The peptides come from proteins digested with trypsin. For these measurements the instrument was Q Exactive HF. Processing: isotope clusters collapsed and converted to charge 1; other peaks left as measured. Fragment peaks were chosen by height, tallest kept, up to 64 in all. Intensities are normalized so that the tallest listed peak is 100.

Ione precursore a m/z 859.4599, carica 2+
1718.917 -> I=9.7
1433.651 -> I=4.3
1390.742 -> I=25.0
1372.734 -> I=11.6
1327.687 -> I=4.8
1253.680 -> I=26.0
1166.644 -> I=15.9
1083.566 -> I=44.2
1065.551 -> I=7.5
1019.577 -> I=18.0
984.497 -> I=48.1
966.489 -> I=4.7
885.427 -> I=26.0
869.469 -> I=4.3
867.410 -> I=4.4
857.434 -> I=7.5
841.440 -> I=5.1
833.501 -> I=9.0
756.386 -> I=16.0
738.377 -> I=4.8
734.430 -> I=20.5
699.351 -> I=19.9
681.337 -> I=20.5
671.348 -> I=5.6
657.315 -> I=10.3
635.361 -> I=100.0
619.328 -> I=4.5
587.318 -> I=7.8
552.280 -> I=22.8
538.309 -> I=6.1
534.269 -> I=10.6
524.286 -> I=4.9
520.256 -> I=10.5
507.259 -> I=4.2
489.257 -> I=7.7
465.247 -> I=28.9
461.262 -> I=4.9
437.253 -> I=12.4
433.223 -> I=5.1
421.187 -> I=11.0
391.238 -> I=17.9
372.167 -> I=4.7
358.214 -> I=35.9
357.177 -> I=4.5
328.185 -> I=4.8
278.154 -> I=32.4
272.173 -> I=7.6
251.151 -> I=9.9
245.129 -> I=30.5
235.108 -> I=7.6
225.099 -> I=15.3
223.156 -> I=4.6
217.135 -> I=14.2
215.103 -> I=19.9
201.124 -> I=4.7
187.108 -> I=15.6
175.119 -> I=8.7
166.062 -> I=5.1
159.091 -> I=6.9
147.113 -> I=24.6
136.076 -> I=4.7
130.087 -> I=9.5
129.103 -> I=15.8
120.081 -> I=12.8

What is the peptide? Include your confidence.
DVIHSFWVVPFLMK
Confidence in the match: 99%
Could also be: none found

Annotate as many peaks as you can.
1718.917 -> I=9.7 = unknown
1433.651 -> I=4.3 = unknown
1390.742 -> I=25.0 = y11
1372.734 -> I=11.6 = y11-H2O
1327.687 -> I=4.8 = b11
1253.680 -> I=26.0 = y10
1166.644 -> I=15.9 = y9
1083.566 -> I=44.2 = b9
1065.551 -> I=7.5 = b9-H2O
1019.577 -> I=18.0 = y8
984.497 -> I=48.1 = b8
966.489 -> I=4.7 = b8-H2O
885.427 -> I=26.0 = b7
869.469 -> I=4.3 = unknown
867.410 -> I=4.4 = b7-H2O
857.434 -> I=7.5 = a7
841.440 -> I=5.1 = unknown
833.501 -> I=9.0 = y7
756.386 -> I=16.0 = unknown
738.377 -> I=4.8 = unknown
734.430 -> I=20.5 = y6
699.351 -> I=19.9 = b6
681.337 -> I=20.5 = b6-H2O
671.348 -> I=5.6 = unknown
657.315 -> I=10.3 = unknown
635.361 -> I=100.0 = y5
619.328 -> I=4.5 = unknown
587.318 -> I=7.8 = unknown
552.280 -> I=22.8 = b5
538.309 -> I=6.1 = y4
534.269 -> I=10.6 = b5-H2O
524.286 -> I=4.9 = a5
520.256 -> I=10.5 = int SFWV
507.259 -> I=4.2 = unknown
489.257 -> I=7.7 = int PFLM
465.247 -> I=28.9 = b4
461.262 -> I=4.9 = unknown
437.253 -> I=12.4 = a4
433.223 -> I=5.1 = int FWV
421.187 -> I=11.0 = int SFW
391.238 -> I=17.9 = y3
372.167 -> I=4.7 = int HSF
358.214 -> I=35.9 = int PFL
357.177 -> I=4.5 = unknown
328.185 -> I=4.8 = b3
278.154 -> I=32.4 = y2
272.173 -> I=7.6 = unknown
251.151 -> I=9.9 = int IH
245.129 -> I=30.5 = int PF
235.108 -> I=7.6 = int SF
225.099 -> I=15.3 = int HS
223.156 -> I=4.6 = int IH-CO
217.135 -> I=14.2 = int PF-CO
215.103 -> I=19.9 = b2
201.124 -> I=4.7 = unknown
187.108 -> I=15.6 = a2
175.119 -> I=8.7 = unknown
166.062 -> I=5.1 = unknown
159.091 -> I=6.9 = imm. W
147.113 -> I=24.6 = y1
136.076 -> I=4.7 = unknown
130.087 -> I=9.5 = y1-NH3
129.103 -> I=15.8 = y1-H2O
120.081 -> I=12.8 = imm. F

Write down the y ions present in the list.
y1, y2, y3, y4, y5, y6, y7, y8, y9, y10 and y11.

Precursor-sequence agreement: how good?
The theoretical value, m/z 859.4604, yields a relative error of -0.5 ppm.

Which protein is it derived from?
cytochrome-c oxidase (ctaC, A0ABY3Z7Z1), residues 212 to 225.

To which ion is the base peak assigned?
Ion: y5. m/z: 635.361. Corresponds to the last 5 residues (PFLMK), charge 1+.